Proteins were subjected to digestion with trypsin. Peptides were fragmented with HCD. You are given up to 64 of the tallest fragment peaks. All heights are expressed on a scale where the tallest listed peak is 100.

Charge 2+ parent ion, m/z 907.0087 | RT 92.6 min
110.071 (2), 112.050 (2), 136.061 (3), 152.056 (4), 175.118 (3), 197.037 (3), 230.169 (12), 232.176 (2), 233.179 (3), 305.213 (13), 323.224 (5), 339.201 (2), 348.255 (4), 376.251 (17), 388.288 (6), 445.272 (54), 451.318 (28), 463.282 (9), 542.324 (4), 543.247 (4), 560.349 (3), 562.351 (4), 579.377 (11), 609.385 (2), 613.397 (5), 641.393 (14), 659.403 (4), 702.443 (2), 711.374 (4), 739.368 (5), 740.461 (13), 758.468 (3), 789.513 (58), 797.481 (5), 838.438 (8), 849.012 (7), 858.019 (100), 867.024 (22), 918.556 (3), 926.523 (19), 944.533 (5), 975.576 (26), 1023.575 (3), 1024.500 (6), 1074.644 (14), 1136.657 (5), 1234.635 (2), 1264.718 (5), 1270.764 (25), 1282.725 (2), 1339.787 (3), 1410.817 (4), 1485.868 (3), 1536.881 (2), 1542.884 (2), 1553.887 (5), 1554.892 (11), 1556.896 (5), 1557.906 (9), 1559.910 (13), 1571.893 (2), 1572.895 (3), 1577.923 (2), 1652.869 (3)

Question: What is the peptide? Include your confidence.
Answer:
1) (+304.21)-AS(+79.97)PVVGEPLQK(+304.21) (very strong)

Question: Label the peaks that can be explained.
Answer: 451.318 -> y1 +K(+304.21), 579.377 -> y2 +Q, 789.513 -> y4 +PL, 918.556 -> y5 +E, 975.576 -> y6 +G, 1074.644 -> y7 +V, 1270.764 -> y9 +PV, 376.251 -> b1 +(+304.21)-A, 543.247 -> b2 +S(+79.97), 739.368 -> b4 +PV, 838.438 -> b5 +V, 1024.500 -> b7 +GE, 1234.635 -> b9 +PL, 562.351 -> y2-17, 1339.787 -> y10-98, 445.272 -> b2-98, 542.324 -> b3-98, 641.393 -> b4-98, 740.461 -> b5-98, 797.481 -> b6-98, 926.523 -> b7-98, 1023.575 -> b8-98, 1136.657 -> b9-98, 1264.718 -> b10-98, 348.255 -> a1, 711.374 -> a4, 858.019 -> precursor-98(2+), 339.201 -> int PLQ, 305.213 -> tag ion

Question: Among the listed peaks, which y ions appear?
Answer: y1, y2, y4, y5, y6, y7 and y9.